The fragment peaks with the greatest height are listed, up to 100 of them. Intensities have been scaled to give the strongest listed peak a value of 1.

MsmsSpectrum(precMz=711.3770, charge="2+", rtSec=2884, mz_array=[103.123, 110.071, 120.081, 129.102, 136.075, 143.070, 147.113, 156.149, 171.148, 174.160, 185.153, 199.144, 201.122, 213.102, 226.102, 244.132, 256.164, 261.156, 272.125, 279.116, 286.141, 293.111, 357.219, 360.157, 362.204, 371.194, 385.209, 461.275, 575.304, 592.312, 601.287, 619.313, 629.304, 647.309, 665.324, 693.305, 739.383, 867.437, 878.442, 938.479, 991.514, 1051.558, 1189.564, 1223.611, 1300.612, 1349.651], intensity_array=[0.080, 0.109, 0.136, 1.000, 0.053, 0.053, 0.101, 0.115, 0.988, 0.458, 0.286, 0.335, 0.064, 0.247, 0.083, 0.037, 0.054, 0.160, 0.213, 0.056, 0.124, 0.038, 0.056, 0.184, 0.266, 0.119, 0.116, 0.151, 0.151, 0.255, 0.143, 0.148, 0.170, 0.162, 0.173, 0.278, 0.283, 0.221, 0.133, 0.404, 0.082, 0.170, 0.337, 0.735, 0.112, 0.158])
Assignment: VVGDLAQFMVTNK
Match confidence: confident, 99%
Mods: none; Molecular formula: C63H104N16O19S; Theoretical neutral mass: 1420.7384 Da; Error: +0.7 ppm; Matched intensity: 61%; Backbone bonds with an ion: 11 of 12; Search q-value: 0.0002; Order not fixed by the main ion series: none
Fragment annotation: 120.081 is imm(F), 129.102 is y1-H2O, 147.113 is y1, 171.148 is a2, 199.144 is b2, 201.122 is int. VT, 244.132 is y2-NH3, 256.164 is b3, 261.156 is y2, 272.125 is int. VGD, 279.116 is int. FM, 286.141 is int. GDL, 362.204 is y3, 371.194 is b4, 385.209 is int. VGDL, 461.275 is y4, 592.312 is y5, 739.383 is y6, 867.437 is y7, 938.479 is y8, 1051.558 is y9, 1223.611 is y11

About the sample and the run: The peptides result from digestion with trypsin.